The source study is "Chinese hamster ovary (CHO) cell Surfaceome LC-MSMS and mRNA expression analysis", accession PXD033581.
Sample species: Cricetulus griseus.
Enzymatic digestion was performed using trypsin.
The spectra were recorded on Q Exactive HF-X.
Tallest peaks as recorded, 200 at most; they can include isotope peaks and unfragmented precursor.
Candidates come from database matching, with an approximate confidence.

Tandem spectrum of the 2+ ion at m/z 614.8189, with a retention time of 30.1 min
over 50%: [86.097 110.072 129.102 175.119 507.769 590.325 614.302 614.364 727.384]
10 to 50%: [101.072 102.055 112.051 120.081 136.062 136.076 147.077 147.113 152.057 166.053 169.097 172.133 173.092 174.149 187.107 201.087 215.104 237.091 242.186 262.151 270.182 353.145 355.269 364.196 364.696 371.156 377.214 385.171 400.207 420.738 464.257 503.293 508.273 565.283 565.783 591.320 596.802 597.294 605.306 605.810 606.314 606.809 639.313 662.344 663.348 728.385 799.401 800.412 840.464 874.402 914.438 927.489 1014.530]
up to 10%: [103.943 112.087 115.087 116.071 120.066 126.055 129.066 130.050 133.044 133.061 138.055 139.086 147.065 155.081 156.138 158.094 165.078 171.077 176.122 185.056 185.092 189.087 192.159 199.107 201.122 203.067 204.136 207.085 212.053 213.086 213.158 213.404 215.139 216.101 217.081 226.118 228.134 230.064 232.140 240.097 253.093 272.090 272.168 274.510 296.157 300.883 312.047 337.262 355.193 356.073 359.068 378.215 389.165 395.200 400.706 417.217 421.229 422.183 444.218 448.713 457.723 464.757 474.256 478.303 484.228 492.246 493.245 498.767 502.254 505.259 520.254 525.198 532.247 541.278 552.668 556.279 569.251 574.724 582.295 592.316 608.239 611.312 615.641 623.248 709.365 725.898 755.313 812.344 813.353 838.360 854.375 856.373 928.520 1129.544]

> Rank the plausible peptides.
1. VN[Deamidated]SSLHSQISR (confident)

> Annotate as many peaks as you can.
imm L/I 86.10; imm Q 101.07; imm H 110.07; imm R-17 112.09; y1-17 158.09; y1 175.12; y1 M+1 176.12; internal N[Deamidated]S-18 185.06; a2 187.11; internal SL 201.12; internal N[Deamidated]S 203.07; b2 215.10; y2 262.15; y6-18^2+ 355.19; y6^2+ 364.20; y6^2+ M+1 364.70; b4-18 371.16; b4 389.17; y7^2+ 420.74; y8^2+ 464.26; y8^2+ M+1 464.76; a5 474.26; y9-18^2+ 498.77; b5 502.25; y4 503.29; y9^2+ 507.77; y9^2+ M+1 508.27; y10-18^2+ 556.28; y10^2+ 565.28; y10^2+ M+1 565.78; y5 590.33; precursor-18^2+ 605.81; precursor-18^2+ M+1 606.31; a6 611.31; b6 639.31; y6-18 709.37; y6 727.38; y6 M+1 728.39; y7 840.46; y8 927.49; y9 1014.53

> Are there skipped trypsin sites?
Zero.

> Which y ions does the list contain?
y1, y2, y4, y5, y6, y7, y8, y9 and y10.